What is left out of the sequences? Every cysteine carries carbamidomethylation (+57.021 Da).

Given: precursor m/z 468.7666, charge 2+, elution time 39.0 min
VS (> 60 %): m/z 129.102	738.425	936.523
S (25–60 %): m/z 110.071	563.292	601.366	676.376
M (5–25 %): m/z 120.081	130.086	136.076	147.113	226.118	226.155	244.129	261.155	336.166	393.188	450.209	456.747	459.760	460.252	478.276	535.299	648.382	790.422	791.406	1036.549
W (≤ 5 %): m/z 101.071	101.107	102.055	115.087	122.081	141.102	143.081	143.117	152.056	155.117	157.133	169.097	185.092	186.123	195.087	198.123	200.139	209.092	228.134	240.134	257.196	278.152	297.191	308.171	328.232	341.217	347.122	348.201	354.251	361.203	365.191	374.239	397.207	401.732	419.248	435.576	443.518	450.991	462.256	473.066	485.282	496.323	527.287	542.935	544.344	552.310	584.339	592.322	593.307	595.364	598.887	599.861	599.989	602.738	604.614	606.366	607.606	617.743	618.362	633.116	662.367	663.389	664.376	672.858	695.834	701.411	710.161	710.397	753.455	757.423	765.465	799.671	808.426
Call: TPHVQVAGK (strong, 95%)
Formula: C41H69N13O12 | Calculated monoisotopic mass: 935.5189 Da | Mass error: -0.2 ppm | Cleavages seen: 5 of 8
Peak assignments:
| m/z | ion |
|---|---|
| 936.523 | precursor |
| 129.102 | y1-H2O |
| 738.425 | y7 |
| 563.292 | b5 |
| 601.366 | y6 |
| 110.071 | imm(H) |
| 336.166 | b3 |
| 535.299 | a5 |
| 147.113 | y1 |
| 130.086 | y1-NH3 |
| 459.760 | precursor-H2O^2 |
| 790.422 | b8 |
| 460.252 | precursor-NH3^2 |
| 365.191 | internal-HVQ |
| 308.171 | a3 |
| 361.203 | y7-NH3^2 |
| 374.239 | y4 |
| 228.134 | internal-VAG |
| 662.367 | b6 |
| 584.339 | y6-NH3 |
| 101.107 | imm(K) |
| 186.123 | y2-H2O |
| 101.071 | imm(Q) |

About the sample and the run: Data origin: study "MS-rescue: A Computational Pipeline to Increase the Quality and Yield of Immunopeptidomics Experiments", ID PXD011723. This one is from Homo sapiens. There was no protease digestion in this experiment. Spectra from Orbitrap Fusion Lumos.